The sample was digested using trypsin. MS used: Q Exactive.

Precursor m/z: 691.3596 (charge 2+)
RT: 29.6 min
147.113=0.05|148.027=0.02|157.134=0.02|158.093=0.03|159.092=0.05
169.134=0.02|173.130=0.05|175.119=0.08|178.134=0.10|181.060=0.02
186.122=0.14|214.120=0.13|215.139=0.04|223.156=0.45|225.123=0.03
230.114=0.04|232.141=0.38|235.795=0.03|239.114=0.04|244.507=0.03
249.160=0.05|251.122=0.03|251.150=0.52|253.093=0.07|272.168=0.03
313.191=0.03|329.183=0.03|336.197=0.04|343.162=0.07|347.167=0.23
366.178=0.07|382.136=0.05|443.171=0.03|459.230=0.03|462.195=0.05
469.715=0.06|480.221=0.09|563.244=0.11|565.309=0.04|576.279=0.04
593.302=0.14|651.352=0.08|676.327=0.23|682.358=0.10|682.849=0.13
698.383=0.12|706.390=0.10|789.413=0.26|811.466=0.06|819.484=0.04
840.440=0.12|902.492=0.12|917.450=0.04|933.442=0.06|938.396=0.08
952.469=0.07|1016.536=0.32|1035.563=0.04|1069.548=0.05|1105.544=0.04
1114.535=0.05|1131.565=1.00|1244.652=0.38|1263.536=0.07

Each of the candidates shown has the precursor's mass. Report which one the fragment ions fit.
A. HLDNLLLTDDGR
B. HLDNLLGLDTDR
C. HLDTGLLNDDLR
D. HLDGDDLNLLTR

Option A, HLDNLLLTDDGR. Looking at matched b and y ions, we get 16 for A, 12 for B, 6 for C and 6 for D.

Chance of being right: 0.99
Peak identities: 1131.565 -> y10 | 251.150 -> b2 | 223.156 -> a2 | 1244.652 -> y11 | 232.141 -> y2 | 1016.536 -> y9 | 789.413 -> y7 | 676.327 -> y6 | 347.167 -> y3 | 593.302 -> b5 | 682.849 -> p-NH3++ | 902.492 -> y8 | 563.244 -> y5 | 682.358 -> p-H2O++ | 706.390 -> b6 | 480.221 -> b4 | 175.119 -> y1 | 366.178 -> b3 | 343.162 -> LDN internal | 1114.535 -> y10-NH3 | 462.195 -> y4 | 565.309 -> a5 | 215.139 -> LT internal | 576.279 -> b5-NH3 | 158.093 -> y1-NH3